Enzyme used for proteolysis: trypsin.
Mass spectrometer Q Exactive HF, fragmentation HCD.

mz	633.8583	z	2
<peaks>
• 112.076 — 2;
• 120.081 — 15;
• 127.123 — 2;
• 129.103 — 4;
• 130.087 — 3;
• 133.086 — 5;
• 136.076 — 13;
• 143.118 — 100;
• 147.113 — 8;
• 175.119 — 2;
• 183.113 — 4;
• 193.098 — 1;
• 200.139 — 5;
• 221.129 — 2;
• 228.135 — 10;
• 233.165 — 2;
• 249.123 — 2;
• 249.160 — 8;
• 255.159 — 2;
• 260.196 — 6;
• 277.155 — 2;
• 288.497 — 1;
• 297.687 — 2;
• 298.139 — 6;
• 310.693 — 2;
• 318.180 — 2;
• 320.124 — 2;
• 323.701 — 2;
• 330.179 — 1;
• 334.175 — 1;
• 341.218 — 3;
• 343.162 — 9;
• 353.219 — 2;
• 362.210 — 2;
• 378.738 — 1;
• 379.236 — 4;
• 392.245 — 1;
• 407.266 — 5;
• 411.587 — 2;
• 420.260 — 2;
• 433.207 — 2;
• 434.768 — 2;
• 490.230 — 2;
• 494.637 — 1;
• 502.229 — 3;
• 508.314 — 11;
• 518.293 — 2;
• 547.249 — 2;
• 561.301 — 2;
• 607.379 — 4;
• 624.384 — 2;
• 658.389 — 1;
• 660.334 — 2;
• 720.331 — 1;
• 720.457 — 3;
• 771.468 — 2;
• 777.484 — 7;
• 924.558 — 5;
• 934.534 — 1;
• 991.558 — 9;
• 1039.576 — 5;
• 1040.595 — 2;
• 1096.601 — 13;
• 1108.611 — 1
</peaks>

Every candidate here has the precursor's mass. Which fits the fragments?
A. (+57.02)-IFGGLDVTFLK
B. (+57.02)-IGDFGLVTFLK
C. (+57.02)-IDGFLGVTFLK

B.

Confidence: highly likely
Fragment assignments:
Imm-F 120.081
y_1-18 129.103
y_1-17 130.087
a_1 143.118
y_1 147.113
a_2 200.139
int TF-28 221.129
b_2 228.135
int TF 249.123
y_2 260.196
int FGL 318.180
int GDF 320.124
b_3 343.162
int TFL 362.210
y_3 407.266
int DFGL 433.207
b_4 490.230
y_4 508.314
b_5 547.249
y_5 607.379
b_6 660.334
y_6 720.457
y_7 777.484
y_8 924.558
y_9 1039.576
y_10 1096.601